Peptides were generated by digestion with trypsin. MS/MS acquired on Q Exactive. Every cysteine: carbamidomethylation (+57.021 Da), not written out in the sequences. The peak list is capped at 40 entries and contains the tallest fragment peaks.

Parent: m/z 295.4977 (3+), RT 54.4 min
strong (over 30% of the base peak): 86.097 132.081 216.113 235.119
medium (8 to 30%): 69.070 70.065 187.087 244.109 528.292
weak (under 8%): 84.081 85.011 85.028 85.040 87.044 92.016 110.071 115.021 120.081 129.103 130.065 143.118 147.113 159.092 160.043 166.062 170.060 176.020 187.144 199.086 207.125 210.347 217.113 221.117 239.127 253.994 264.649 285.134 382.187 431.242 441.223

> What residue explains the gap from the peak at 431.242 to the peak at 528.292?
The gap is 97.050, which matches proline (P), residue mass 97.053.

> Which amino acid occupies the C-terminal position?
Lysine (K)

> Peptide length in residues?
A total of 7 residues.

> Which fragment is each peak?
70.07 (imm P); 84.08 (imm K-NH3); 86.10 (imm L/I); 110.07 (imm H); 120.08 (imm F); 129.10 (y1-H2O); 143.12 (a2); 147.11 (y1); 159.09 (imm W); 207.13 (PH-CO internal); 216.11 (GW-CO internal); 235.12 (PH internal); 244.11 (GW internal); 264.65 (y4 2+); 285.13 (HF internal); 382.19 (PHF internal); 431.24 (y3); 528.29 (y4)

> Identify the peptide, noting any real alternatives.
IGWPHFK, 85%; or other, 15%

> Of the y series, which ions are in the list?
y1, y3 and y4.

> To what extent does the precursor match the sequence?
The mass error is +0.9 ppm, as the calculated m/z is 295.4974.

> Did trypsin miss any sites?
None were missed.

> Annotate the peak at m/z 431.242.
The ion observed at m/z 431.242 is y3. It represents the last 3 residues (HFK), charge 1+.